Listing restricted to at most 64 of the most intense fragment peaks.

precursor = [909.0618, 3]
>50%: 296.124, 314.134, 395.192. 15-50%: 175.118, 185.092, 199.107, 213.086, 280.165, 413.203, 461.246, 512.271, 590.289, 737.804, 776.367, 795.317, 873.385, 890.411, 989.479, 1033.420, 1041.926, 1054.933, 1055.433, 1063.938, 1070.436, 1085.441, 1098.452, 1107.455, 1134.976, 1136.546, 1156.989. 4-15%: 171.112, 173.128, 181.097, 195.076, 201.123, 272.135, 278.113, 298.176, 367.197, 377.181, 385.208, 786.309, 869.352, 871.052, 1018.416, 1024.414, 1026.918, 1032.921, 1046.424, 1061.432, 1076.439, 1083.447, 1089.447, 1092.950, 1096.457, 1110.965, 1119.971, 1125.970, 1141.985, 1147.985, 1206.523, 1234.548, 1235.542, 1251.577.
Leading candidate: DPTVVSPGSSYSSATDFVNWEATNR with a potassium ion in place of a proton (+37.956 Da); the site is not settled
Estimated confidence: 0.90
Assigned peaks:
m/z 171.112: int. PT-28
m/z 173.128: int. TV-28
m/z 175.118: y1
m/z 181.097: int. PT-18
m/z 185.092: a2
m/z 195.076: b2-18
m/z 199.107: int. PT
m/z 201.123: int. TV
m/z 213.086: b2
m/z 272.135: y2-17
m/z 280.165: int. PTV-18
m/z 296.124: b3-18
m/z 298.176: int. PTV
m/z 314.134: b3
m/z 385.208: a4
m/z 395.192: b4-18
m/z 413.203: b4
m/z 461.246: y4
m/z 512.271: b5
m/z 590.289: y5
m/z 776.367: y6
m/z 873.385: y7-17
m/z 890.411: y7
m/z 989.479: y8
m/z 1054.933: y19-18^2+
m/z 1055.433: y19-17^2+
m/z 1063.938: y19^2+
m/z 1098.452: y20-18^2+
m/z 1107.455: y20^2+
m/z 1136.546: y9
m/z 1147.985: y21-18^2+
m/z 1156.989: y21^2+
m/z 1206.523: y22^2+

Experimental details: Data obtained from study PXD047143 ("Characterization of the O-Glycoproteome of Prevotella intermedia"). The sample was taken from Prevotella intermedia ATCC 25611 = DSM 20706. Experimental condition: strain: ATCC 25611. Digestion protease: trypsin. Spectra were acquired on Orbitrap Fusion Lumos.